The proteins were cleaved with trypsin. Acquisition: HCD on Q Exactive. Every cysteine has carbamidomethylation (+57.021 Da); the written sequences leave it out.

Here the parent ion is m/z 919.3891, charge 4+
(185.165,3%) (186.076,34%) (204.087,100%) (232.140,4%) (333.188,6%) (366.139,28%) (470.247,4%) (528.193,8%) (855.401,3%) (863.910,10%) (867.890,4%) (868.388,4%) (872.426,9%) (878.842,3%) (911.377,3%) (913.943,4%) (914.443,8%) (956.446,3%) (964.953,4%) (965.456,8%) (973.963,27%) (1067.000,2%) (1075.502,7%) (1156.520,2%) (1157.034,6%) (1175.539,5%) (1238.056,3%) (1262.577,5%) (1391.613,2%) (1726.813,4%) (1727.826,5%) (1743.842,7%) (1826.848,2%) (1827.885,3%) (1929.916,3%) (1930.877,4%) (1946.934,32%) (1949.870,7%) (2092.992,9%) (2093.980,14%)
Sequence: VLTNQESPYQN[Glycan:HexNAc4Hex6Fuc1]HTGR
Probability correct: 90%
Calculated mass: 3673.5260 Da
Matched intensity: 73%
Backbone bonds with an ion: 3 of 14
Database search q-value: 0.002
Observed mass: 3673.527 Da
Order taken from the database: V1-N11, G14-R15
Ion assignments: 185.165 a2 | 186.076 oxonium HexNAc-H2O | 204.087 oxonium HexNAc | 232.140 y2 | 333.188 y3 | 366.139 oxonium HexHexNAc | 470.247 y4 | 528.193 oxonium Hex2HexNAc | 872.426 Y0++ | 973.963 Y1++ | 1075.502 Y2++ | 1156.520 Y3++ | 1743.842 Y0 | 1946.934 Y1 | 2092.992 Y1+Fuc | 2093.980 Y1+Fuc isotope